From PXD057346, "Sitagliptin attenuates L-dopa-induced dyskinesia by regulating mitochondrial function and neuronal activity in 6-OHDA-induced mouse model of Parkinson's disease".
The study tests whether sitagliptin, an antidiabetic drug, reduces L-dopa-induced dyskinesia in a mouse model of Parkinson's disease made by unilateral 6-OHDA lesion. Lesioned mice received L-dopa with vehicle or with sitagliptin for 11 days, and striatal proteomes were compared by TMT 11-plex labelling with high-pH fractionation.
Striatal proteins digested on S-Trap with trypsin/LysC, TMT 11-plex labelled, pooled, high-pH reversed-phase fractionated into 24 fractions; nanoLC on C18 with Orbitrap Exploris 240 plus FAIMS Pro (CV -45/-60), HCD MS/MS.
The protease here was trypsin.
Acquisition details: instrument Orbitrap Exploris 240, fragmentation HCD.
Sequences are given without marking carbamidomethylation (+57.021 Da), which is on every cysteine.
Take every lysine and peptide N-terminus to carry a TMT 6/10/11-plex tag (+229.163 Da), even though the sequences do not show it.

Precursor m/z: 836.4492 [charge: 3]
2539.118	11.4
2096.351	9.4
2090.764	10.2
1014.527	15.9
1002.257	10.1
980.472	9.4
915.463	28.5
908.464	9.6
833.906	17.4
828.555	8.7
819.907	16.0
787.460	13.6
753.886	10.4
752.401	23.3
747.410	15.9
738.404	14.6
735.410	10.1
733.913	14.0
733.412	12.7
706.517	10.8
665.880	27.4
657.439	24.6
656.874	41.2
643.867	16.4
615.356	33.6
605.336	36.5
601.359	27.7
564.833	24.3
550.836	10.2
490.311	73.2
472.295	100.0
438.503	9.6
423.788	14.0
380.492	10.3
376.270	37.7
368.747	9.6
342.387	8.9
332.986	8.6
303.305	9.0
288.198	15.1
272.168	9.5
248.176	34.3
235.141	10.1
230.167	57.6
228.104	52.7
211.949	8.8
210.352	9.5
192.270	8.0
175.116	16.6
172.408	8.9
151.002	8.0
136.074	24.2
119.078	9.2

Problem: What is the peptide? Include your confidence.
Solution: KIQDGQTTYVYFDNK
Assignment confidence: 0.99

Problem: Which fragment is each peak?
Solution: immonium Y at 136.074, intact tag at 230.167, y1 at 376.270, b4++ at 472.295, y2 at 490.311, b6++ at 564.833, y3 at 605.336, b7++ at 615.356, b8-H2O++ at 656.874, b8++ at 665.880, b9-H2O++ at 738.404, b9++ at 747.410, y4 at 752.401, b3 at 828.555, y5 at 915.463, y6 at 1014.527